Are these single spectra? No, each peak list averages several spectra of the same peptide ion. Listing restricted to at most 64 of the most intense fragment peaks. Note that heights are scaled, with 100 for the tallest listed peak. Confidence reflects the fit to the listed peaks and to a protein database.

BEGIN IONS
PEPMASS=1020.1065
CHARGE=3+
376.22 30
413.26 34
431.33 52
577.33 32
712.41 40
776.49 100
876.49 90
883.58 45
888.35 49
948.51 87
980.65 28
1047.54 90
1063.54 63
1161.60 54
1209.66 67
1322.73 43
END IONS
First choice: LQFHDC[+57.0215]FVNGC[+57.0215]DGSVLM[+15.9949]DATPTM[+15.9949]PGEK
Confidence: 0.90
Chemical formula: C128H196N34O45S4
Matched intensity: 55%
Bonds covered: 6 of 26
Peak annotations:
y4-NH3: 413.26
y5: 577.33
y8: 876.49
b7: 948.51
b8: 1047.54
b9: 1161.60
y11 or y22 2+: 1209.66
y12: 1322.73

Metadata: Material from Zea mays was analysed. These are HCD spectra. MS2 resolution: low (0.5 m/z tolerance).